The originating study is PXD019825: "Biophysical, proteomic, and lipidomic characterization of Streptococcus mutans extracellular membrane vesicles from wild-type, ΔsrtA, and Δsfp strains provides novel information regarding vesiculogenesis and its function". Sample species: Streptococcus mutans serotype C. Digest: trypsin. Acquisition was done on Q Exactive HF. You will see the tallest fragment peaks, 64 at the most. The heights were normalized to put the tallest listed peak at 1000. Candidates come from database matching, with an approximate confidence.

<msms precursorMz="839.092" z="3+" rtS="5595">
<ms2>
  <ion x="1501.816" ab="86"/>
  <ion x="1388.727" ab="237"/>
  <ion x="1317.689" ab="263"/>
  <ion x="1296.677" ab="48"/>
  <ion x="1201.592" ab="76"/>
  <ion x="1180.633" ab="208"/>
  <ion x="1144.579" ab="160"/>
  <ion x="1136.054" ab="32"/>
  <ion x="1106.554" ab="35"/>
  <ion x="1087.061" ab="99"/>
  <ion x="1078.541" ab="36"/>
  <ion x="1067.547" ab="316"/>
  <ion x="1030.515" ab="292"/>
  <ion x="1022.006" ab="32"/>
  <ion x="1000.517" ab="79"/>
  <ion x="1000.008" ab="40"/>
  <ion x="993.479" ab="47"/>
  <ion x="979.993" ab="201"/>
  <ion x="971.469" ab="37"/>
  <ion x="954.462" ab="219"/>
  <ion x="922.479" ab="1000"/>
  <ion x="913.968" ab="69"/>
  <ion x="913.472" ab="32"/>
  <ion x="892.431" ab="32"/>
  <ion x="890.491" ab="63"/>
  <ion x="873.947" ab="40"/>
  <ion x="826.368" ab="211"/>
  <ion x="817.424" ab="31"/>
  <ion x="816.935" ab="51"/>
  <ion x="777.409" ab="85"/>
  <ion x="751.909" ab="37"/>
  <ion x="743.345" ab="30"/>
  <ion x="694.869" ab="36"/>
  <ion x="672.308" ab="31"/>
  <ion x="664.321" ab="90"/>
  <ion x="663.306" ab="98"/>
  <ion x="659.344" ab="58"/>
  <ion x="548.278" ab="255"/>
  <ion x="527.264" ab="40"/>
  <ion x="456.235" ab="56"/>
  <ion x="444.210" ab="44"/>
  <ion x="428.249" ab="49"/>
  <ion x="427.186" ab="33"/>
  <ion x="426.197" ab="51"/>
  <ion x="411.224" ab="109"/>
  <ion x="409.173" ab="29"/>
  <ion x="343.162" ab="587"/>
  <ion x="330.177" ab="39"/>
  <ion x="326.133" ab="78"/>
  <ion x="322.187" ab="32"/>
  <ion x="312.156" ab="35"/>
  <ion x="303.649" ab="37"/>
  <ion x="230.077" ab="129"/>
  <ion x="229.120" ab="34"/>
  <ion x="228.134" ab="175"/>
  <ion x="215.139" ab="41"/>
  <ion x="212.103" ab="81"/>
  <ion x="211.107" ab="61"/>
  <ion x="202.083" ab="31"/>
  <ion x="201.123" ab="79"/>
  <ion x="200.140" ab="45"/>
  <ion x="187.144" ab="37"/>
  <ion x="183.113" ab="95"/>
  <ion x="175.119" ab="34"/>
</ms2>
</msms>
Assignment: INDLTDPNMLAHLLKYDSTQGR, very strong
Molecular formula: C108H175N31O36S; Explained intensity: 84%; Backbone bonds with an ion: 19 of 21; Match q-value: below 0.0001; Stretches of unproven order: S18-T19, Q20-G21
Marked peaks: 175.119 y1; 548.278 y5; 663.306 y6; 826.368 y7; 954.462 y8; 1067.547 y9; 1180.633 y10; 1317.689 y11; 659.344 y11 2+; 1388.727 y12; 694.869 y12 2+; 1501.816 y13; 816.935 y14 2+; 873.947 y15 2+; 922.479 y16 2+; 979.993 y17 2+; 1030.515 y18 2+; 1087.061 y19 2+; 1144.579 y20 2+; 1201.592 y21 2+; 228.134 b2; 343.162 b3; 1078.541 b19 2+; 913.472 y16-H2O 2+; 913.968 y16-NH3 2+; 971.469 y17-NH3 2+; 1022.006 y18-NH3 2+; 1136.054 y20-NH3 2+; 211.107 b2-NH3; 326.133 b3-NH3; 200.140 a2; 187.144 LT-CO internal; 201.123 DL-CO internal; 202.083 ND-CO internal; 212.103 PN internal; 215.139 LT internal; 229.120 DL internal; 230.077 ND internal; 322.187 LAH internal; 444.210 NDLT internal; 527.264 PNMLA internal; 664.321 PNMLAH internal